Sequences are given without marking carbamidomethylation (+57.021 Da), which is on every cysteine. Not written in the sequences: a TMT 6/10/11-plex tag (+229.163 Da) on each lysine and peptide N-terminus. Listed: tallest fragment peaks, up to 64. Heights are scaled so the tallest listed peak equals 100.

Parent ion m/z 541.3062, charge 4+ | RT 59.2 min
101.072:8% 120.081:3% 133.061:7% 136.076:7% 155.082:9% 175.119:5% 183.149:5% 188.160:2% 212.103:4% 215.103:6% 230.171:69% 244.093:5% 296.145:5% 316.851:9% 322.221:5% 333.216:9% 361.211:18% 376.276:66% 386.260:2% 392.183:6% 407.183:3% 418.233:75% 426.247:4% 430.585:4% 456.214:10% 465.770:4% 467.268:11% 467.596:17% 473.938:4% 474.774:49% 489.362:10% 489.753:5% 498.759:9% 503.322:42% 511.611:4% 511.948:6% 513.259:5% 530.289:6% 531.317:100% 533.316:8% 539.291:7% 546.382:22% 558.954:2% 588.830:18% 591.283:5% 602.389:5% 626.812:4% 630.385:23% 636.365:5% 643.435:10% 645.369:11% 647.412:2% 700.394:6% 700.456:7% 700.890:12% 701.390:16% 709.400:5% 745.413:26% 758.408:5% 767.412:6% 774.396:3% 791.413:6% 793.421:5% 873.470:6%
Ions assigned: none
Match: not identified

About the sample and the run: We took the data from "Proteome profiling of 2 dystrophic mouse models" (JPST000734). The biological material was derived from Mus musculus. The sample: strain: C57BL/6 background; material: tibialis anterior muscle; health: mixed: healthy and Duchenne muscular dystrophy models; time: 16 weeks of age; multiplexed genotypes: wild type, mdx, mdx52 (3 mice each); fraction: IEF fraction 45. Proteins were subjected to digestion with trypsin. Instrument and fragmentation method: Q Exactive, HCD.